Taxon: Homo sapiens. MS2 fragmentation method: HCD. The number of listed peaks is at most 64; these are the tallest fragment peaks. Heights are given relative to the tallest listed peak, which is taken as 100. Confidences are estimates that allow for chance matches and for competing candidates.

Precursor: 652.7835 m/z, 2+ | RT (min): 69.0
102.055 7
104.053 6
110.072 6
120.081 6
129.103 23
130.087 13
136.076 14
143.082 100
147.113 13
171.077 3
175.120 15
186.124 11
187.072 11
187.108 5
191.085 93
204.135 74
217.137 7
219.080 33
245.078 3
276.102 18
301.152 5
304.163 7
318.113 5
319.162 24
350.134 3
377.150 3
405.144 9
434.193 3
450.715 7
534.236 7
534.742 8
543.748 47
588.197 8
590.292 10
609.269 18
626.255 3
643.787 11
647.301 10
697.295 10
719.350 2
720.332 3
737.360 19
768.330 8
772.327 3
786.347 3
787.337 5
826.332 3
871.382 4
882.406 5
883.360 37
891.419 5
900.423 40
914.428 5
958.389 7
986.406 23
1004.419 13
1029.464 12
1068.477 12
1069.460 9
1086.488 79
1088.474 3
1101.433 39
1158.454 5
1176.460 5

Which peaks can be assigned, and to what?
147.113 (y1 +K), 204.135 (y2 +G), 319.162 (y3 +N(deam)), 434.193 (y4 +D), 590.292 (y5 +R), 737.360 (y6 +F), 900.423 (y7 +Y), 450.715 (y7^2), 1029.464 (y8 +E), 1086.488 (y9 +G), 543.748 (y9^2), 609.269 (y10^2 +M), 219.080 (b2 +SM), 276.102 (b3 +G), 405.144 (b4 +E), 871.382 (b7 +YFR), 986.406 (b8 +D), 1101.433 (b9 +N(deam)), 1158.454 (b10 +G), 129.103 (y1-H2O), 130.087 (y1-NH3), 186.124 (y2-H2O), 187.108 (y2-NH3), 301.152 (y3-H2O), 719.350 (y6-H2O), 720.332 (y6-NH3), 882.406 (y7-H2O), 1068.477 (y9-H2O), 1069.460 (y9-NH3), 534.742 (y9-H2O^2), 191.085 (a2), 377.150 (a4), 187.072 (GE internal), 318.113 (MGE internal), 350.134 (GEY internal), 534.236 (FRDN(deam) internal), 102.055 (imm E), 104.053 (imm M), 120.081 (imm F), 136.076 (imm Y)

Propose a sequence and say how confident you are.
SMGEYFRDN(deam)GK - firm

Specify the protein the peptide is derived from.
ATP synthase F(1) complex subunit alpha, mitochondrial (ATP5F1A, P25705), residues 295 to 305.

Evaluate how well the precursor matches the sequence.
Error +1.6 ppm vs. calculated m/z 652.7824.

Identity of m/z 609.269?
The peak at m/z 609.269 is assigned to y10^2, which represents the last 10 residues (MGEYFRDNGK), charge 2+.

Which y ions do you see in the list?
y1, y2, y3, y4, y5, y6, y7, y8, y9 and y10.